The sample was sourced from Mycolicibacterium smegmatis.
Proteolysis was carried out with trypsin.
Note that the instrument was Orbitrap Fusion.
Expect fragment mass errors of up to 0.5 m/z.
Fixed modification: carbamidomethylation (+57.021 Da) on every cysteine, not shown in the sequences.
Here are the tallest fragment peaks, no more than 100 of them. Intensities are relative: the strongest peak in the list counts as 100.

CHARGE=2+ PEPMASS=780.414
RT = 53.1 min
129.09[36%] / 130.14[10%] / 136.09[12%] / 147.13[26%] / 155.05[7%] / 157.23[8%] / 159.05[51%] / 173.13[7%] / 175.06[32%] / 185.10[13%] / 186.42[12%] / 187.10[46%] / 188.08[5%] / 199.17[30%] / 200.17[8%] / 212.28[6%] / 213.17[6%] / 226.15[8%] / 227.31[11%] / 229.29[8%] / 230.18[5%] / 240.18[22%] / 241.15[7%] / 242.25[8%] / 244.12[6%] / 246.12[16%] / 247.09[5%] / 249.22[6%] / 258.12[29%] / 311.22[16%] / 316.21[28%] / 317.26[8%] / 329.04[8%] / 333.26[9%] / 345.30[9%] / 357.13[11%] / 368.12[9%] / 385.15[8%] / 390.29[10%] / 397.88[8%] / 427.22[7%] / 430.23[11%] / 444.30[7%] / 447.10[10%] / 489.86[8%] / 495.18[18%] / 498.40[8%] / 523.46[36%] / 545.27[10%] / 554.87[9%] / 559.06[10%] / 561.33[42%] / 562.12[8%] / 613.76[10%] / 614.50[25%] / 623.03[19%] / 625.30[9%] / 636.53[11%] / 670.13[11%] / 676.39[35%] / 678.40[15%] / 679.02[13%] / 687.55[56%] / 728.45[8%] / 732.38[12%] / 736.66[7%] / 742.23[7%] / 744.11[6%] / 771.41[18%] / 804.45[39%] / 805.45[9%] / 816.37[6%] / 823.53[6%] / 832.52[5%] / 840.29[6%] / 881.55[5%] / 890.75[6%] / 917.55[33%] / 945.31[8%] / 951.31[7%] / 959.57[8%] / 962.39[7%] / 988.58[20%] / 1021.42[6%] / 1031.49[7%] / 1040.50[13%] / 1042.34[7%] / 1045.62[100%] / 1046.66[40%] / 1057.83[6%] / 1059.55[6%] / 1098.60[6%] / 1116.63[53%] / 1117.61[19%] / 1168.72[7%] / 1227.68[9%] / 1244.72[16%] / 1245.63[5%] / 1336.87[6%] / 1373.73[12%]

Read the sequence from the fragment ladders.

Precursor: m/z 780.414; charge: 2+; neutral mass: 1558.813 Da.

From the C-terminus, the y series, with water plus one proton (19.018) as its origin:
y1 175.06: +156.04 = R
y2 246.12: +71.06 = A
y4 430.23: +184.11 = a mass that would fit A + L/I, or P + S
y5 561.33: +131.10 = M
y6 676.39: +115.06 = D
y7 804.45: +128.06 = K/Q
y8 917.55: +113.10 = L/I
y9 988.58: +71.03 = A
y10 1045.62: +57.04 = G
y11 1116.63: +71.01 = A
y12 1244.72: +128.09 = K/Q
y13 1373.73: +129.01 = E
From the end of the y ladder to the whole peptide (MH+): 186.09 = a mass that would fit W, or A + D, or E + G, or S + V

b ions read from the N-terminal end; the starting point is a proton (1.007):
b? 187.10: +186.09 = a mass that would fit W, or A + D, or E + G, or S + V
b? 316.21: +129.11 = E
b? 444.30: +128.09 = K/Q

Partial sequence: <186.09>E(K/Q)AGAL(K/Q)DM<184.11>AR. Each L may be isoleucine.

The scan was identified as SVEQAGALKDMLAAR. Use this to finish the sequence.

The gap of 186.09 is SV, calculated 186.100.
The gap of 184.11 is LA, calculated 184.121.
The whole peptide comes to 1558.814 Da, against 1558.813 measured.

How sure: 99%
Peaks accounted for:
159.05: a(2)
175.06: y(1)
187.10: b(2)
246.12: y(2)
316.21: b(3)
427.22: b(4)-NH3
430.23: y(4)
444.30: b(4)
523.46: y(10)^2+
559.06: y(11)^2+
561.33: y(5)
623.03: y(12)^2+
625.30: b(7)-H2O
676.39: y(6)
687.55: y(13)^2+
771.41: precursor-H2O^2+
804.45: y(7)
805.45: y(7) isotope
917.55: y(8)
988.58: y(9)
1045.62: y(10)
1046.66: y(10) isotope
1098.60: y(11)-H2O
1116.63: y(11)
1117.61: y(11) isotope
1227.68: y(12)-NH3
1244.72: y(12)
1245.63: y(12) isotope
1373.73: y(13)